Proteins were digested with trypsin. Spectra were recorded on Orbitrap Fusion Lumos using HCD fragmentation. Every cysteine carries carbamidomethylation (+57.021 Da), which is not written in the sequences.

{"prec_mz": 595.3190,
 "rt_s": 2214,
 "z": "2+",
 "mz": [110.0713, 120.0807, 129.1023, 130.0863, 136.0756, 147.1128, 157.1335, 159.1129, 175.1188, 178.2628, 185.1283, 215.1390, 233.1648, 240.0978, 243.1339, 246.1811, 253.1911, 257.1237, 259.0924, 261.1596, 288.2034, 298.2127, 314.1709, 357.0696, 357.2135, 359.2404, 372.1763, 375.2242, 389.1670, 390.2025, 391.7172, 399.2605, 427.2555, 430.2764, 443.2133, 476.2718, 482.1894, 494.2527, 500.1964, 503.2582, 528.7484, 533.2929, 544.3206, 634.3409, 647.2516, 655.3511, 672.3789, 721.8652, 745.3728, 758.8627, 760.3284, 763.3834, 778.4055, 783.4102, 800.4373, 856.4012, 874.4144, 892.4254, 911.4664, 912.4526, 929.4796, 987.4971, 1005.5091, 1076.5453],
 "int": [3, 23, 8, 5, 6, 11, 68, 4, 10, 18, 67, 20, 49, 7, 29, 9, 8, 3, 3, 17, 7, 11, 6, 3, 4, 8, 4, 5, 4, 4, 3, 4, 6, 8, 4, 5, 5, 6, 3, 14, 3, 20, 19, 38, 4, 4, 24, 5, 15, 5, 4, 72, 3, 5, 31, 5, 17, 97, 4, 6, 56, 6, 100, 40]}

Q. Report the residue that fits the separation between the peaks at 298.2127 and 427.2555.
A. The step is 129.0428; glutamate (E) has residue mass 129.0426 and matches it.

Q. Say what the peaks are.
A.
129.1023  y1-H2O
130.0863  y1-NH3
147.1128  y1
157.1335  a2
185.1283  b2
215.1390  internal-LE-CO
243.1339  internal-LE
246.1811  y2
259.0924  internal-EE
298.2127  b3
314.1709  internal-ALE
357.2135  y3-H2O
372.1763  internal-LEE
375.2242  y3
389.1670  internal-ETGT
399.2605  a4
427.2555  b4
443.2133  internal-ALEE
476.2718  y4
494.2527  y9-H2O²⁺
503.2582  y9²⁺
533.2929  y5
634.3409  y6
745.3728  y7-H2O
763.3834  y7
874.4144  y8-H2O
892.4254  y8
987.4971  y9-H2O
1005.5091  y9
1076.5453  y10

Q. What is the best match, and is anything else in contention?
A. LALEETGTEVK
Match confidence: 99%
Lower-ranked matches: nothing close

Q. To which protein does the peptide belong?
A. Neurochondrin (NCDN, A0A096N7C1, Papio anubis), residues 320 to 330.

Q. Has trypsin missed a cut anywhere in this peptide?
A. No missed sites.

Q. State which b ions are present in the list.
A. b2, b3 and b4.